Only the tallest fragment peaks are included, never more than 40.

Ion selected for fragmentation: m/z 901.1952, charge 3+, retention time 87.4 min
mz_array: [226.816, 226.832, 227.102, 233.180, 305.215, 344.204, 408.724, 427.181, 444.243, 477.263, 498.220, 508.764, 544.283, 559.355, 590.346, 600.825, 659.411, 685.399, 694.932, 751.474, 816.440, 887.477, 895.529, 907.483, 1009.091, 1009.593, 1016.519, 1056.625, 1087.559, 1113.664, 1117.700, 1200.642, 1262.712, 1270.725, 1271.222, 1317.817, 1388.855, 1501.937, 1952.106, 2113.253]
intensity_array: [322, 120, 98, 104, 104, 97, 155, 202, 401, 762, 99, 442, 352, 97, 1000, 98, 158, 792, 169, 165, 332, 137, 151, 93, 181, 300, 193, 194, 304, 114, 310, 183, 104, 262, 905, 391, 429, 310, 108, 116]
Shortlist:
1) [TMTpro]-GDIPEAEAILASIK[TMTpro]PAGVVSR 99%
Formula: C108[13C]14H207N27[15N]4O36; Calculated monoisotopic mass: 2700.5671 Da; Mass error: -1.2 ppm; Matched intensity: 64%; Backbone bonds with an ion: 11 of 20; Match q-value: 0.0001; Observed mass: 2700.564 Da; Residues whose order the peaks leave open: G1-D2, P4-E5, S12-I13, P15-R21
Matched peaks:
685.40  y7+
1117.70  y8+
559.36  y8++
1317.82  y10+
659.41  y10++
1388.86  y11+
694.93  y11++
1501.94  y12+
751.47  y12++
1056.63  y18++
477.26  b2+
590.35  b3+
816.44  b5+
887.48  b6+
1016.52  b7+
1087.56  b8+
1200.64  b9+
1009.09  b14++
227.10  int. PE
427.18  int. PEAE
498.22  int. PEAEA
305.22  whole tag
1009.59  b14++ isotope

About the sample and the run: Protease used: trypsin. What were the spectra measured on? Orbitrap Fusion Lumos.